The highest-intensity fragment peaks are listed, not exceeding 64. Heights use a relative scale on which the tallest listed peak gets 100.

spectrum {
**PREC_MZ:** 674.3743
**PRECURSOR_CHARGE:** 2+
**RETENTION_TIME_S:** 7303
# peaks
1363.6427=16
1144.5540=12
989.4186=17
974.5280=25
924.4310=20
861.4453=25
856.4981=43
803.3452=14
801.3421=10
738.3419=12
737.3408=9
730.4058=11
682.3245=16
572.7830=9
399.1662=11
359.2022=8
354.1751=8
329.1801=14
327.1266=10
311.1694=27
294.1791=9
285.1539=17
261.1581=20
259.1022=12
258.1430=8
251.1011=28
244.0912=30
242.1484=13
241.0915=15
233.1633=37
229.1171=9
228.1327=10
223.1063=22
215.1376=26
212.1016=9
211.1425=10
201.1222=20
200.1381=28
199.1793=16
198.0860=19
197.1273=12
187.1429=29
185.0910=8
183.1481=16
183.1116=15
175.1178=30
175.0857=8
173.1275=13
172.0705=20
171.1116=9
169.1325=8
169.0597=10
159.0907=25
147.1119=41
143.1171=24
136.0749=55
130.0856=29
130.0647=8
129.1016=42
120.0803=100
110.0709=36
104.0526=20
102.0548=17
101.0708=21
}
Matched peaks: immonium Y 136.0749; y7 856.4981; y1 175.1178; b2 251.1011; immonium W 159.0907; a2 223.1063; immonium Q 101.0708
Candidates:
- SYIQPWLVVSR (high)
Mods: none
Mass error: -0.5 ppm
Matched intensity: 18%
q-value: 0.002
From protein: Dedicator of cytokinesis 8 (DOCK8, A0A671TUV6)
Organism: Sparus aurata
Observed mass: 1346.734 Da
Order taken from the database: S1-Y2, I3-Q4, P5-S10

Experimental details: Organism: Sparus aurata. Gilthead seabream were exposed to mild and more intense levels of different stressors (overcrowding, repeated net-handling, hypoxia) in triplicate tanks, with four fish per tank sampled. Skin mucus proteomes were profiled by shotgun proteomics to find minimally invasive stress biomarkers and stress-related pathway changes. Conditions of this sample: material: skin mucus; treatment: repeated net-handling. Proteolysis was carried out with trypsin. The instrument used was Q Exactive.